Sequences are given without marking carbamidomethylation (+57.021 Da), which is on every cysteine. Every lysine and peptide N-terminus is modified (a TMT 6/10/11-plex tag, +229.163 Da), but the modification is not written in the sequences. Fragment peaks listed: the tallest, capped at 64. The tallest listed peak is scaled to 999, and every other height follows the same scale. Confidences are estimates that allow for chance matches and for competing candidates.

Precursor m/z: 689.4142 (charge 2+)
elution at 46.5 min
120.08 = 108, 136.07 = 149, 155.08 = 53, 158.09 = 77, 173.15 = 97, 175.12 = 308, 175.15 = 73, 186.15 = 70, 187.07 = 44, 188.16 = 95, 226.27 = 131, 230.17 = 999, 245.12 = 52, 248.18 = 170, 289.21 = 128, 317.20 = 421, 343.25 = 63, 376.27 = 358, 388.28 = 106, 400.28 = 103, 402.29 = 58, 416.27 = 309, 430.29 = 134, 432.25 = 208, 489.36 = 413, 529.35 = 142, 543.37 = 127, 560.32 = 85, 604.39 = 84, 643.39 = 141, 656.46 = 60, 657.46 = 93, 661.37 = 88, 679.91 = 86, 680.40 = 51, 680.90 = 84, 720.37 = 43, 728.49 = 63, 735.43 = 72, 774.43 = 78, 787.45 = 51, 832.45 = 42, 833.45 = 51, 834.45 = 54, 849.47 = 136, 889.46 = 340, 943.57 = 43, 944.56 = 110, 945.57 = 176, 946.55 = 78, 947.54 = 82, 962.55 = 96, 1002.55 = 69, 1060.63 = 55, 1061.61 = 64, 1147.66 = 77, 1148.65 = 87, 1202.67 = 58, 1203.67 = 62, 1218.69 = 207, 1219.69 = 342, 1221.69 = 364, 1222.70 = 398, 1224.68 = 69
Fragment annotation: y1+ +K at 376.27; y2+ +I at 489.36; y3+ +D at 604.39; y4+ +M at 735.43; y5+ +N at 849.47; y6+ +I at 962.55; y7+ +V at 1061.61; b1+ +S at 317.20; b2+ +V at 416.27; b3+ +I at 529.35; b4+ +N at 643.39; b5+ +M at 774.43; b6+ +D at 889.46; b7+ +I at 1002.55; a1+ at 289.21; a2+ at 388.28; precursor-H2O++ at 680.40; precursor-NH3++ at 680.90; cleaved tag at 230.17
Leading candidate: SVINMDIK (0.99)
Theoretical neutral mass: 1376.8103 Da | Error: +2.6 ppm | Intensity explained: 45% | Cleavages seen: 7 of 7 | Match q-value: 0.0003 | Taxon: Homo sapiens

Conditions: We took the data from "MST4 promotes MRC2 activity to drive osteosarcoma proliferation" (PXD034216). The specimen is from Homo sapiens. Experimental condition: strain: SaOS-2; material: osteosarcoma cells; tmt mix: MST4 overexpression and empty vector control, three replicates each. Proteins were proteolysed with trypsin. Mass spectrometer: Orbitrap Fusion. Fragmentation method: HCD.